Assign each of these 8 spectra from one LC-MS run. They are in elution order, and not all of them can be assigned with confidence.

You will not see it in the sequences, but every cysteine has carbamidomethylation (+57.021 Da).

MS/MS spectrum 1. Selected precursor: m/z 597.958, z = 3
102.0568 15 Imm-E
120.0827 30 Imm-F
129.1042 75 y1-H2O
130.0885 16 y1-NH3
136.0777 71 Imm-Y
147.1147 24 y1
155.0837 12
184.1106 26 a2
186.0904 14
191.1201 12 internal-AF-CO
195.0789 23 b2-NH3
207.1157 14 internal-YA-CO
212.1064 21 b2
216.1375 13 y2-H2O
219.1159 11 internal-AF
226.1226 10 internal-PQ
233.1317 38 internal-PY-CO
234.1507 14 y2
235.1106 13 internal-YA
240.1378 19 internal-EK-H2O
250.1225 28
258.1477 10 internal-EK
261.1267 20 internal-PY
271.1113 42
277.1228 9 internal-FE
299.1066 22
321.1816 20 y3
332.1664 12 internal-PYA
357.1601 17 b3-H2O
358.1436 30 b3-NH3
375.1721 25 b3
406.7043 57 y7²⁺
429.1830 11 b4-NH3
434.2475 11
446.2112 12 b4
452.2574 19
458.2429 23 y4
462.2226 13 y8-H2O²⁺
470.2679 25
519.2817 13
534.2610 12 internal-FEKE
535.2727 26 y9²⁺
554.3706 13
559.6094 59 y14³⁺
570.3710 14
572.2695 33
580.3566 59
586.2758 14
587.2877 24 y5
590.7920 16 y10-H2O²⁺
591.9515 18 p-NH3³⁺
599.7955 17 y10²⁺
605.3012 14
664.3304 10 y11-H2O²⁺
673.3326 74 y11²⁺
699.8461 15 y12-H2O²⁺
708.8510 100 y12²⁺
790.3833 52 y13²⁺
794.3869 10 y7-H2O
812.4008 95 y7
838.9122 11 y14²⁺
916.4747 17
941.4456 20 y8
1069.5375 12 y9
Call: NPYAFEKEPQEHSSK selected as M+1
ID confidence: 0.99
Theoretical neutral mass: 1789.8271 Da; Share of listed intensity explained: 78%

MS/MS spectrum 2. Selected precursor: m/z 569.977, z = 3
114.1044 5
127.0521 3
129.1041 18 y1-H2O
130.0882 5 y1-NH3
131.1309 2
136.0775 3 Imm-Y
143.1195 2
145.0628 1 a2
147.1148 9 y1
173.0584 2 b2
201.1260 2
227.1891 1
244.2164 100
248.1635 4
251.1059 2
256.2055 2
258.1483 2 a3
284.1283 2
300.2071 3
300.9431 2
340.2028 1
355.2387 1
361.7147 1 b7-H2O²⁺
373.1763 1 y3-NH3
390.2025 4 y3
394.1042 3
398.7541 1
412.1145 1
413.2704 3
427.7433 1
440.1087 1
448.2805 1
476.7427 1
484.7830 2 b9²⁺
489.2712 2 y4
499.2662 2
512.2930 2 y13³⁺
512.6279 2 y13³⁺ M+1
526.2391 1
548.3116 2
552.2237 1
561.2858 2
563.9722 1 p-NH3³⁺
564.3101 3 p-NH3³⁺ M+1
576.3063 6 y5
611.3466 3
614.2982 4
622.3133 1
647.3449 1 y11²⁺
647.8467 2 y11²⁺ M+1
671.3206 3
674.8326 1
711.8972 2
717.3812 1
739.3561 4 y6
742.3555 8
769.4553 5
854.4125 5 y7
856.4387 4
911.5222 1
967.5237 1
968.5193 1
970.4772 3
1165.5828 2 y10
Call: GDIKKPTIDYSVNEK selected as M+1
ID confidence: 0.99
Theoretical neutral mass: 1705.8887 Da; Share of listed intensity explained: 29%

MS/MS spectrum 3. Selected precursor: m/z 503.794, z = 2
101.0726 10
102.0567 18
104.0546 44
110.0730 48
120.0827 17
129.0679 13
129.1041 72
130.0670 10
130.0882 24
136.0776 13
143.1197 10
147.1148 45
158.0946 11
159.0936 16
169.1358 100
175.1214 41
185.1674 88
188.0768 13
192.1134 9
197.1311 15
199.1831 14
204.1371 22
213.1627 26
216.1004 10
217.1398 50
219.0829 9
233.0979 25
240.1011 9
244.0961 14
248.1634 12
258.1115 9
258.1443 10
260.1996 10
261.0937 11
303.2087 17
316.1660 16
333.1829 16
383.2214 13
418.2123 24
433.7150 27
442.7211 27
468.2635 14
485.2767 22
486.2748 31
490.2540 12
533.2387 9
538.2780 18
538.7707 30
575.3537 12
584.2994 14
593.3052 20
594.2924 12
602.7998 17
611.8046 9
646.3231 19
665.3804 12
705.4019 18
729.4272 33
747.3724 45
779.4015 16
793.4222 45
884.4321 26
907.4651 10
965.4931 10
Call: not identified

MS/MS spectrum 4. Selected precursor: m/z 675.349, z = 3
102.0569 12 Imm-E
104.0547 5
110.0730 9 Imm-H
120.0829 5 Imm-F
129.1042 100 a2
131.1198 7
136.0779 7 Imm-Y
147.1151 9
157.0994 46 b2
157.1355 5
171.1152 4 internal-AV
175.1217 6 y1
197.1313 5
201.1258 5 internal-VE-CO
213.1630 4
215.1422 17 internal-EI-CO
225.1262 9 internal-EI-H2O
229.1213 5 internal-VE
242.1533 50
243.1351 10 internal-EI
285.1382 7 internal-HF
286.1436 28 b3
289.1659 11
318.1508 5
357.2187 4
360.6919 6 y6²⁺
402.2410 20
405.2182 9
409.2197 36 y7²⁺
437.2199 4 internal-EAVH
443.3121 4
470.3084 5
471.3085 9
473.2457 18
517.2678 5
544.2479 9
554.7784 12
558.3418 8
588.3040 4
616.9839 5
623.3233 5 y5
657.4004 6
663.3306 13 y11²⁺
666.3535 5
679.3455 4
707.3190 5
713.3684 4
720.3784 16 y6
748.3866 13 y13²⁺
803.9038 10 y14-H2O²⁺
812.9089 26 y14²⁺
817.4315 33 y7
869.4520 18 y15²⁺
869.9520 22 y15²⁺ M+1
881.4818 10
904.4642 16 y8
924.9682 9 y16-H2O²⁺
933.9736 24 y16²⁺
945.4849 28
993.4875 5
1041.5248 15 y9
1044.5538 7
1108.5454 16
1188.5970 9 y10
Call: GVEIEAVHFHSPPYTSPR selected as M+1
ID confidence: 0.99
Theoretical neutral mass: 2021.9959 Da; Share of listed intensity explained: 64%

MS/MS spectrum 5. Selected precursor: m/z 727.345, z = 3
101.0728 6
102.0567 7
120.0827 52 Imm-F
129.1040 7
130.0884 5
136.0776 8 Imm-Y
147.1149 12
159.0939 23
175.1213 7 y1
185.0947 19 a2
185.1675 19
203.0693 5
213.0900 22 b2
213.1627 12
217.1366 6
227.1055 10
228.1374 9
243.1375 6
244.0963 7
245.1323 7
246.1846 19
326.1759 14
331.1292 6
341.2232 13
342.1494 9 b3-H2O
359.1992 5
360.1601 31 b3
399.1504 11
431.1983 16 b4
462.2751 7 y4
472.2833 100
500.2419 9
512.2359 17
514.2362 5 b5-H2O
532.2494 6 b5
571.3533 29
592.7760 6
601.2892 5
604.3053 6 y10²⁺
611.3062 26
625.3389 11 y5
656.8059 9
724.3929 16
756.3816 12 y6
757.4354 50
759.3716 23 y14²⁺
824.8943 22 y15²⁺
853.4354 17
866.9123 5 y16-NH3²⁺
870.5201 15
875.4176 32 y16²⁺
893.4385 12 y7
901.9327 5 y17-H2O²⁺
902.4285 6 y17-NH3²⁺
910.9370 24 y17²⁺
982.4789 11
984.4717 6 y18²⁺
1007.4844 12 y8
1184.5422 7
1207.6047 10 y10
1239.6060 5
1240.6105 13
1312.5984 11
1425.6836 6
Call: DPFATMGN(-nh3)GVSLNHMYSVTR
ID confidence: 0.70

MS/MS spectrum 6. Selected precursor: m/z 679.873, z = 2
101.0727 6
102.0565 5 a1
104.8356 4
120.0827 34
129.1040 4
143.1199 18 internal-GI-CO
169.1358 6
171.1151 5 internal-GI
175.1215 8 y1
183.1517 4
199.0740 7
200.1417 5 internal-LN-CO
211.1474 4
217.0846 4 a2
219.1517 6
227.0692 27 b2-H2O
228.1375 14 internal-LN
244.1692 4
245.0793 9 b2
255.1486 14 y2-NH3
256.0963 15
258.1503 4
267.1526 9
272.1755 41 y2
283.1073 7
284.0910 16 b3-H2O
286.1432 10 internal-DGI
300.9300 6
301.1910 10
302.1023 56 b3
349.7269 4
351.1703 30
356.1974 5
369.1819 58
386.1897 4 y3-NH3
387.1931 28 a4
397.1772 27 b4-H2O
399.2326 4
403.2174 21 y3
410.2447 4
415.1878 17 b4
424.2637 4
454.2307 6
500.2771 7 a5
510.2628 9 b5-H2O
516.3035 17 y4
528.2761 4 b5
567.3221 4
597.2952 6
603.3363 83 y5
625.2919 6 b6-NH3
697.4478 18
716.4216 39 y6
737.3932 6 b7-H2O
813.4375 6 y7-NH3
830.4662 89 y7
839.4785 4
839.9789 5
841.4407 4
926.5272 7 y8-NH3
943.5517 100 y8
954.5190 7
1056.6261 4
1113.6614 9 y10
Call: EDGILNISLMPR selected as M+1
ID confidence: 0.99
Theoretical neutral mass: 1356.7071 Da; Share of listed intensity explained: 71%

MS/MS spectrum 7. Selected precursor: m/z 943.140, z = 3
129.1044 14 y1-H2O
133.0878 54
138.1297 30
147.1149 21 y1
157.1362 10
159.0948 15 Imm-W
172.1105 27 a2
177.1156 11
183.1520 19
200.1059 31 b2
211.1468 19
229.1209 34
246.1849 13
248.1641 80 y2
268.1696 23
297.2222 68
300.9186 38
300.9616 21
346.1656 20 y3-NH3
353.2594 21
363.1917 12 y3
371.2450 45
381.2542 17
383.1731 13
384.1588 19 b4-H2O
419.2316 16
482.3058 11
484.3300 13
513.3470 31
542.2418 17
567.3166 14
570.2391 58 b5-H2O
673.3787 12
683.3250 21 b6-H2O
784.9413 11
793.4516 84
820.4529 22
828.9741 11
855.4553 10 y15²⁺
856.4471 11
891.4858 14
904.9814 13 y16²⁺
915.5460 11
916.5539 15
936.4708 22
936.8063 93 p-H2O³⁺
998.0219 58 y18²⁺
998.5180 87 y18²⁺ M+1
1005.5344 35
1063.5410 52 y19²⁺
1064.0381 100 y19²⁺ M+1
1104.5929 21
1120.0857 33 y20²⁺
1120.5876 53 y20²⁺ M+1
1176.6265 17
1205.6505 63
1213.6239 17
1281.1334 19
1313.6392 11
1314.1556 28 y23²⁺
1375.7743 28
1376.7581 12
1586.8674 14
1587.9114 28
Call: QASN(deam)WLMGEVSAYLNSERLELADTK selected as M+1
ID confidence: 0.80
Also possible: QASNWLMGEVSAYLNSERLELADTK selected as M+2 [0.05]
A deamidated peptide is hard to tell from a heavier isotope of the unmodified one.

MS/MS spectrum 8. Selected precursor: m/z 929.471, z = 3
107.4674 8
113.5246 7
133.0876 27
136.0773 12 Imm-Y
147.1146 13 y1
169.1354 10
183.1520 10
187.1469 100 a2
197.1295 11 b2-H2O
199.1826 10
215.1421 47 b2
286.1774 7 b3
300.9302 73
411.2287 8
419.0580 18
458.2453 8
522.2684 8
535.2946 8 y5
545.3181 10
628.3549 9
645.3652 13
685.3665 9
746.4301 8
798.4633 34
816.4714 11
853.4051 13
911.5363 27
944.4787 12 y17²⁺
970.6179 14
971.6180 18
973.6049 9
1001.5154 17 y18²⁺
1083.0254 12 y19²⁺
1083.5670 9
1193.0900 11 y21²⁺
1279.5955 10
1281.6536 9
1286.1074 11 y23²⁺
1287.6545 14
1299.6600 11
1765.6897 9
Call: TIADGYYNFNQAIEGITHLEASMVK selected as M+1
ID confidence: 0.90
Theoretical neutral mass: 2784.3429 Da; Share of listed intensity explained: 38%

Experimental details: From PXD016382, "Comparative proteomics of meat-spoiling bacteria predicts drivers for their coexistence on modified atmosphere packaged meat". Conditions of this sample: material: bacterial cells; medium: meat simulation medium; time: exponential growth phase. The sample was digested using trypsin. The instrument was Q Exactive HF-X, and the fragmentation method was HCD.